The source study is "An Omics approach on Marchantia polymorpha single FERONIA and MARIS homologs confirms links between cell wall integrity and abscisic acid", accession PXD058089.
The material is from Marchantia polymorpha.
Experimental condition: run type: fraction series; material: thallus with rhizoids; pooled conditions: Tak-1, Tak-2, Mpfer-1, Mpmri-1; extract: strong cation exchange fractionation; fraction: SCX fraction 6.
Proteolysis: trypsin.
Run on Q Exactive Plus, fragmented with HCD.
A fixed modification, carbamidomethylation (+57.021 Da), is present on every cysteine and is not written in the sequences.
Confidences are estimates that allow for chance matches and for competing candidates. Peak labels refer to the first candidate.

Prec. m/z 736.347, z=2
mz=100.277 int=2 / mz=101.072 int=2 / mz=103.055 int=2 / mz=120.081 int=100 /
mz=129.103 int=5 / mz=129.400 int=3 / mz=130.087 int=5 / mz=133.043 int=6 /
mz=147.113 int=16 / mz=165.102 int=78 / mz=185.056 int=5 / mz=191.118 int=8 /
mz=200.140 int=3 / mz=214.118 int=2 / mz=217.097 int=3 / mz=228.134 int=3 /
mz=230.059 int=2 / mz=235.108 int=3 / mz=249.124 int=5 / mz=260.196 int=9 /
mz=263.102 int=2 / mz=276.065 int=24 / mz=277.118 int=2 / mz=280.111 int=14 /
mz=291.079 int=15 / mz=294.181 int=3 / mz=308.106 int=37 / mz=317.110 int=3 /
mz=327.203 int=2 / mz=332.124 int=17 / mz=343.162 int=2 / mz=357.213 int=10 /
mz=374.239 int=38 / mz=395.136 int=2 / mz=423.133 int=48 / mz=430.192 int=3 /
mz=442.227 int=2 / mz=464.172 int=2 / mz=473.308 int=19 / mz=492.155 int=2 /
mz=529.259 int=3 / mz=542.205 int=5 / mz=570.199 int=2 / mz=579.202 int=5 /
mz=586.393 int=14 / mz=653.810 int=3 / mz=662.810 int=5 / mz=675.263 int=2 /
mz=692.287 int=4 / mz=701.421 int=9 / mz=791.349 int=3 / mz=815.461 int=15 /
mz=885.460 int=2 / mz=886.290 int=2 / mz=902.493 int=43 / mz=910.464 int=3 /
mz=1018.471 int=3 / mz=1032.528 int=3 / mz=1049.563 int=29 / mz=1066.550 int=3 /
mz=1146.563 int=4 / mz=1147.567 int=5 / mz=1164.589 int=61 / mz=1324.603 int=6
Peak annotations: [(147.113, "y(1)+ +K"), (260.196, "y(2)+ +L"), (374.239, "y(3)+ +N"), (473.308, "y(4)+ +V"), (586.393, "y(5)+ +L"), (701.421, "y(6)+ +D"), (815.461, "y(7)+ +N"), (902.493, "y(8)+ +S"), (1049.563, "y(9)+ +F"), (1164.589, "y(10)+ +D"), (662.810, "y(11)++ +C"), (308.106, "b(2)+ +FC"), (423.133, "b(3)+ +D"), (570.199, "b(4)+ +F"), (129.103, "y(1)-H2O+"), (130.087, "y(1)-NH3+"), (357.213, "y(3)-NH3+"), (885.460, "y(8)-NH3+"), (1032.528, "y(9)-NH3+"), (1147.567, "y(10)-NH3+"), (653.810, "y(11)-H2O++"), (280.111, "a(2)+"), (395.136, "a(3)+"), (542.205, "a(4)+"), (200.140, "internal NL-CO"), (214.118, "internal VN"), (217.097, "internal FS-H2O"), (228.134, "internal NL"), (235.108, "internal FS"), (263.102, "internal DF"), (276.065, "internal CD"), (317.110, "internal SND"), (327.203, "internal LVN"), (343.162, "internal NDL"), (430.192, "internal SNDL"), (442.227, "internal NDLV"), (120.081, "imm F"), (133.043, "imm C(cam)")]
Top candidate: FCDFSNDLVNLK
Confidence: confident, 99%
Formula: C65H98N16O21S
Calculated mass: 1470.6813 Da
Matched intensity: 75%
Observed mass: 1470.679 Da
Order not shown by the fragments: none